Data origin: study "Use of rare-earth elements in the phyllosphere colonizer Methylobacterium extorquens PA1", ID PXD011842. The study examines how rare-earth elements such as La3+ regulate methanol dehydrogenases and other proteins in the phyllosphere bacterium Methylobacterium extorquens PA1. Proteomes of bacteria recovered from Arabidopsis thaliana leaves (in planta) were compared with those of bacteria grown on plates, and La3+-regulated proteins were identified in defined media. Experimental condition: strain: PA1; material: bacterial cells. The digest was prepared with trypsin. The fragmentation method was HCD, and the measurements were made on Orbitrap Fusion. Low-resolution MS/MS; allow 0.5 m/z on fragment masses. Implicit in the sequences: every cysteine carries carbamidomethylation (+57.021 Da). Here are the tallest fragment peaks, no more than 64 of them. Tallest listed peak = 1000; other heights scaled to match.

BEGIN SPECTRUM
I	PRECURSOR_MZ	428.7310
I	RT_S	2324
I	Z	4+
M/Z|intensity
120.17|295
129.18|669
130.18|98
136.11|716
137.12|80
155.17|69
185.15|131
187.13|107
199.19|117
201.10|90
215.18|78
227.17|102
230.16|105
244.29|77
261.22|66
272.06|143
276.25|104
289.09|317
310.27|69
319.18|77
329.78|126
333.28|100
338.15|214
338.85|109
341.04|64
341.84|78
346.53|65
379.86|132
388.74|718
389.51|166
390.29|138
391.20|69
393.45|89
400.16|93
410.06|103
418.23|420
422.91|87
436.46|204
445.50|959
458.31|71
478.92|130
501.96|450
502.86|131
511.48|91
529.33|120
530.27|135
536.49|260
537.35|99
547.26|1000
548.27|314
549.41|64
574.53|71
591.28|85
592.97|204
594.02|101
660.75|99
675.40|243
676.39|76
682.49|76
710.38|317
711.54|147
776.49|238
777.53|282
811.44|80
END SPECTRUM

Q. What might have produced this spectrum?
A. FKAEAYILTKEEGGR (confidence 99%)

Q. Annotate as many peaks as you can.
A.
- 289.09: y3
- 418.23: y4
- 675.40: y6
- 338.15: y6++
- 776.49: y7
- 388.74: y7++
- 445.50: y8++
- 501.96: y9++
- 276.25: b2
- 710.38: b6
- 215.18: y2-NH3
- 458.31: b4-H2O
- 319.18: a3
- 529.33: b5-H2O or y5-H2O
- 530.27: b5-NH3 or y5-NH3
- 547.26: y5 or b5
- 120.17: Imm-F
- 136.11: Imm-Y
- 676.39: y6 13C
- 711.54: b6 13C

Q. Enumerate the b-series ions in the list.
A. b2 and b6.

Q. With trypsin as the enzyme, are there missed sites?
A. The sequence shows 2: after K2 and K10.

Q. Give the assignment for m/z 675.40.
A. m/z 675.40 is identified as y6, representing the last 6 residues (KEEGGR), charge 1+.